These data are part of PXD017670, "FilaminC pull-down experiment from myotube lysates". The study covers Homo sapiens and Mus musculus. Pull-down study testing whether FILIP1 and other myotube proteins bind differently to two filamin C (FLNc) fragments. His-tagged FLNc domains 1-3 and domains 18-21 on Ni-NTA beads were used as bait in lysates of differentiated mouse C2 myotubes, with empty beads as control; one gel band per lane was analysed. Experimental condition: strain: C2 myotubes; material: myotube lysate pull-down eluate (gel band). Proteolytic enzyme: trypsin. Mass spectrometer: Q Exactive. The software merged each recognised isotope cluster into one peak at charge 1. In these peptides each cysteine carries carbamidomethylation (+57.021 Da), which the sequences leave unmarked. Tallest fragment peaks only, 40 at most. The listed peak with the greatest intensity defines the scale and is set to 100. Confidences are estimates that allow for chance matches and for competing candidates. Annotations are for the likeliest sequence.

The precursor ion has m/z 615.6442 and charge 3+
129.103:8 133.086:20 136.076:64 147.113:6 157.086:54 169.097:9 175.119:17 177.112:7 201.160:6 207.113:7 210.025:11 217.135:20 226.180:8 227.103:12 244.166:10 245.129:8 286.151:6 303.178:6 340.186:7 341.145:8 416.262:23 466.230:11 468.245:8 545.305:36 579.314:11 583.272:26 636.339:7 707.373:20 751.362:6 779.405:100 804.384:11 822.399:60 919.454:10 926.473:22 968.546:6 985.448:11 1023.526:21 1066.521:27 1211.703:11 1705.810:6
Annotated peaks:
y1 +R	175.12
y2 +Q	303.18
y3 +L	416.26
y4 +E	545.31
y6 +YA	779.41
y7 +F	926.47
y8 +P	1023.53
b2 +AP	169.10
b5 +APE	466.23
b6 +L	579.31
b7 +Q	707.37
b8 +D	822.40
b9 +P	919.45
b10 +F	1066.52
y2-NH3	286.15
b8-H2O	804.38
internal PF-CO	217.14
internal PE	227.10
internal PF	245.13
internal PEL	340.19
internal QDP	341.15
internal PELQ	468.25
internal PELQD	583.27
internal PAPELQ	636.34
imm. Y	136.08
Likeliest peptide: APAPELQDPFYAELQR, probability 0.99
PTMs: none | Mass error: +0.2 ppm | Backbone bonds with an ion: 11 of 15 | Source protein: Synaptopodin 2-like (Synpo2l, D3YU08) | Position in protein: 17-32 | Organism: Mus musculus | Order not shown by the fragments: A1-P2, A3-E5, Y11-A12